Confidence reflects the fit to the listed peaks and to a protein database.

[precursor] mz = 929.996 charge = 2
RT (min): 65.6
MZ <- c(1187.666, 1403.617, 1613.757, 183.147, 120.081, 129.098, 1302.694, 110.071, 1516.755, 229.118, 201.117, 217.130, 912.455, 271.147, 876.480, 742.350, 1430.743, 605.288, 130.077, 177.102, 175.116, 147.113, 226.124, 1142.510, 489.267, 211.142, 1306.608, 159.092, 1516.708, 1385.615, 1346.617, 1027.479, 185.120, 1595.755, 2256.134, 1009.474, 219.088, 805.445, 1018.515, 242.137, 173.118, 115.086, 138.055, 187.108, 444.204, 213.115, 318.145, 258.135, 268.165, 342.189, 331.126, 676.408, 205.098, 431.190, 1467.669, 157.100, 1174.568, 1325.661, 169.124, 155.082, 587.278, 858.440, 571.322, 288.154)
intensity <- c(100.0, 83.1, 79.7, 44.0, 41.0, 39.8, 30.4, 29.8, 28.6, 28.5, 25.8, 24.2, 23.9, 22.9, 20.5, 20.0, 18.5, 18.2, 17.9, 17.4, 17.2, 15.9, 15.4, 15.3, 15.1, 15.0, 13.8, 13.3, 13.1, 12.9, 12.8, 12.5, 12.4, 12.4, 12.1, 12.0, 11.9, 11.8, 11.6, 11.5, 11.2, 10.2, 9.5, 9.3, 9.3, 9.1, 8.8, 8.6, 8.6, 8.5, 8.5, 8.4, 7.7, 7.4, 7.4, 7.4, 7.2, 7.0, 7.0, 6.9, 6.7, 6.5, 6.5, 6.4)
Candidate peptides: {"VELSGADPTLAELSSTLR": "fairly confident"}
Monoisotopic mass: 1857.9684 Da | Intensity explained: 20% | Bonds covered: 8 of 17 | Neutral mass: 1857.977 Da | Order not shown by the fragments: V1-E2, L3-S4, G5-A6, P8-L10, L13-L17
Assignments: y11 = 1187.666; y12 = 1302.694; b2 = 229.118; y8 = 876.480; y14 = 1430.743; y1 = 175.116; y7 = 805.445; y6 = 676.408

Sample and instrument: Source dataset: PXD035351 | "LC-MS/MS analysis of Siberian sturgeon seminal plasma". The sample derives from Acipenser baerii. Sample conditions: material: seminal plasma; treatment: LH-RH injection. Protein cleavage by trypsin. Spectrometer: Orbitrap Exploris 480.